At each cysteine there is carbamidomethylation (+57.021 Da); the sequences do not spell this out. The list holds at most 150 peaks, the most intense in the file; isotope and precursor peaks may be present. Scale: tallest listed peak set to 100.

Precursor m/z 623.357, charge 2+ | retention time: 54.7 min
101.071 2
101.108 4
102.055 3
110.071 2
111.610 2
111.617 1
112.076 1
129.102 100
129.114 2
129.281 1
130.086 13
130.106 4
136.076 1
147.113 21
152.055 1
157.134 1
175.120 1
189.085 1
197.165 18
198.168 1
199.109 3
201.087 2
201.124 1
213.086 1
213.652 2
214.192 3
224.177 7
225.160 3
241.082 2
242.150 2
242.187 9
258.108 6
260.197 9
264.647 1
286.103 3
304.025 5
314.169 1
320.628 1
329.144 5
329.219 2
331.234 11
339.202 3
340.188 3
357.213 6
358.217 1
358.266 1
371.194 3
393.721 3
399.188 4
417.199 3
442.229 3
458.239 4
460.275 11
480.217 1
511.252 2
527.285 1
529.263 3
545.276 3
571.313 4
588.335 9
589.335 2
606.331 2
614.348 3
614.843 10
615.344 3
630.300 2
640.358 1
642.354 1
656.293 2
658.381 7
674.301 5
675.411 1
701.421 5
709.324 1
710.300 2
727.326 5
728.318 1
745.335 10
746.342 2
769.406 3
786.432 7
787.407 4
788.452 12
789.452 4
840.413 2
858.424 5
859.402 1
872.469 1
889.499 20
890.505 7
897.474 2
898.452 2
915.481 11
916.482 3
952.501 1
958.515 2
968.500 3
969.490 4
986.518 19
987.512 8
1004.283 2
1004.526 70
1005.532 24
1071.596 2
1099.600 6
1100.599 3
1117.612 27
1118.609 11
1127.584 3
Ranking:
- KIDTSLQEAIK (prob. 99%)
Matched intensity: 80% | Bond coverage: 10 of 10 | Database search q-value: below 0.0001 | From protein: MotA/TolQ/ExbB proton channel domain-containing protein (HCBAA847_1200, A0AAI8MNA7)
Labelled peaks: y1 147.113, y2 260.197, y3 331.234, y4 460.275, y5 588.335, y6 701.421, y7 788.452, y8 889.499, y9 1004.526, y10 1117.612, b2 242.187, b3 357.213, b6 658.381, b7 786.432, b7^2+ 393.721, b8 915.481, b8^2+ 458.239, b9 986.518, b10 1099.600, y1-H2O 129.102, y1-NH3 130.086, y5-NH3 571.313, y8-NH3 872.469, b2-H2O 224.177, b2-NH3 225.160, b3-H2O 339.202, b3-NH3 340.188, b5-H2O 527.285, b7-NH3 769.406, b8-H2O 897.474, b8-NH3 898.452, b9-H2O 968.500, b9-NH3 969.490, a1 101.108, a2 214.192, a3 329.219, a9 958.515, prec-H2O^2+ 614.348, prec-NH3^2+ 614.843, TS internal 189.085, EA internal 201.087, SL internal 201.124, LQ internal 242.150, QE internal 258.108, EAI internal 314.169, QEA internal 329.144, LQE internal 371.194, IDTS internal 417.199, LQEA internal 442.229, imm(Q) 101.071, imm(E) 102.055, b3 isotope 358.217, y5 isotope 589.335, prec-NH3^2+ isotope 615.344, y7 isotope 789.452, y8 isotope 890.505, b8 isotope 916.482, y9 isotope 1005.532, b10 isotope 1100.599, y10 isotope 1118.609

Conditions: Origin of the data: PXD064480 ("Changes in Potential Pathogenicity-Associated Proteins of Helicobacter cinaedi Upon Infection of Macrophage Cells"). In terms of species, the sample is from Helicobacter cinaedi CCUG 18818 = ATCC BAA-847. Experimental condition: strain: ATCC BAA-847. Digestion: trypsin. Measurements were performed with Q Exactive HF as the instrument.